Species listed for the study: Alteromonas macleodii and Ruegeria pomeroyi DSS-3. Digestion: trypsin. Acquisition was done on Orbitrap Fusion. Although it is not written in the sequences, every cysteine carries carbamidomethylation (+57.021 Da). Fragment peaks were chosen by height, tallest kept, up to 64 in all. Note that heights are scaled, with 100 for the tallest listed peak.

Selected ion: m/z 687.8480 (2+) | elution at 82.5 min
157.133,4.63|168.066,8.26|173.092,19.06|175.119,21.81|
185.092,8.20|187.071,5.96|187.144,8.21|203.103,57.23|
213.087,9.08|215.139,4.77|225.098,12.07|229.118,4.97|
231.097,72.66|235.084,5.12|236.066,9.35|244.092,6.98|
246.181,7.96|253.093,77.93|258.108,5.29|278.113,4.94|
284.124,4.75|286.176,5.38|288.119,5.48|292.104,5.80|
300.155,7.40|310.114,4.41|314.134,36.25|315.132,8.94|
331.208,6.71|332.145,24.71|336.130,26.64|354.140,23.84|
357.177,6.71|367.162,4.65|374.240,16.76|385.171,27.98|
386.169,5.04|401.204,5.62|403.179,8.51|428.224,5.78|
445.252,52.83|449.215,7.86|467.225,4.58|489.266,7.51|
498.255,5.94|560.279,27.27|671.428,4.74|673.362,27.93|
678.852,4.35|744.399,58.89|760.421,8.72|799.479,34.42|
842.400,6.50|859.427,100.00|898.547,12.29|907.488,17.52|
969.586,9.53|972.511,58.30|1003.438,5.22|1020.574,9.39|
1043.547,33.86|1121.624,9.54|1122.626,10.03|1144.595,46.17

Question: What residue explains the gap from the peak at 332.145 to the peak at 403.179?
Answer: Observed difference: 71.034. Matching residue: alanine (A). Residue mass: 71.037.

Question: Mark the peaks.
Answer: y1 at 175.12, y3 at 331.21, y4 at 445.25, y5 at 560.28, y6 at 673.36, y7 at 744.40, y8 at 859.43, y9 at 972.51, y10 at 1043.55, y11 at 1144.60, b2 at 231.10, b3 at 332.15, b4 at 403.18, y4-NH3 at 428.22, y8-NH3 at 842.40, b2-H2O at 213.09, b3-H2O at 314.13, b4-H2O at 385.17, b5-H2O at 498.26, a2 at 203.10, internal TA at 173.09, internal DA at 187.07, internal LD at 229.12, internal TAL at 286.18, internal ALD at 300.16, internal DNGV at 386.17, internal TALD at 401.20

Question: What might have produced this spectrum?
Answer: TETALDALDNGVR
ID confidence: confident, 99%
Probable co-eluting peptide: DHTIFATVDGAVK (2+, m/z 687.36): y2 at 246.18, b2 at 253.09, b3 at 354.14, y4 at 374.24, b4 at 467.23, y5 at 489.27, y8 at 760.42, y9 at 907.49, y10 at 1020.57, y11 at 1121.62